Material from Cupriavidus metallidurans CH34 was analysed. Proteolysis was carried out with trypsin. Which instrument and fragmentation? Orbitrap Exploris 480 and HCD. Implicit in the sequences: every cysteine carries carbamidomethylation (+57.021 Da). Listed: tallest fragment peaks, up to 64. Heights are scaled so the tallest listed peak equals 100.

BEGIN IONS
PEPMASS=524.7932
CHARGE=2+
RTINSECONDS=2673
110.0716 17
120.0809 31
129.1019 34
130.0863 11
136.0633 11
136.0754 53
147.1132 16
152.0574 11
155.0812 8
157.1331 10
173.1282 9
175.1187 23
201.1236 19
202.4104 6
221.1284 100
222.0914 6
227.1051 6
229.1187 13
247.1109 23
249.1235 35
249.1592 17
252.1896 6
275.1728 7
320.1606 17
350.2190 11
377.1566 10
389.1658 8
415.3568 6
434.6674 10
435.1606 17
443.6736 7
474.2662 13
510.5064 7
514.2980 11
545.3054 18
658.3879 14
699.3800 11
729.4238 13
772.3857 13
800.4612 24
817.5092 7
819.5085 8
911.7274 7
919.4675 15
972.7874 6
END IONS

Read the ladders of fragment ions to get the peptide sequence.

The neutral mass is 1047.572 Da for the 2+ precursor at m/z 524.7932.

y ladder, read from the C-terminal end, beginning with water plus a proton (19.018):
y1 147.1132: +128.0954 = K
y2 275.1728: +128.0596 = Q
y4 474.2662: +199.0934 = a gap consistent with A + Q
y5 545.3054: +71.0392 = A
y6 658.3879: +113.0825 = L/I
y7 729.4238: +71.0359 = A
y8 800.4612: +71.0374 = A
From the last y ion to the intact peptide (MH+): 248.12 = a gap consistent with F + T

b ions, from the N-terminus, starting at a proton (1.007):
b2 249.1235: +248.1162 = a gap consistent with F + T
b3 320.1606: +71.0371 = A

These steps get as far as <gap 248.1162>AALA<gap 199.0934>QK, leaving the gaps open. Mass does not tell L from I, so L stands for either.

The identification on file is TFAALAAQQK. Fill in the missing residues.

- TF: calculated 248.116, observed 248.1162
- AQ: calculated 199.096, observed 199.0934
Peptide mass: 1047.571 Da (calculated).

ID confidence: 0.99
Annotated peaks: 120.0809 [immonium F], 129.1019 [y1-H2O], 130.0863 [y1-NH3], 147.1132 [y1], 221.1284 [a2], 249.1235 [b2], 275.1728 [y2], 320.1606 [b3], 474.2662 [y4], 545.3054 [y5], 658.3879 [y6], 729.4238 [y7], 800.4612 [y8]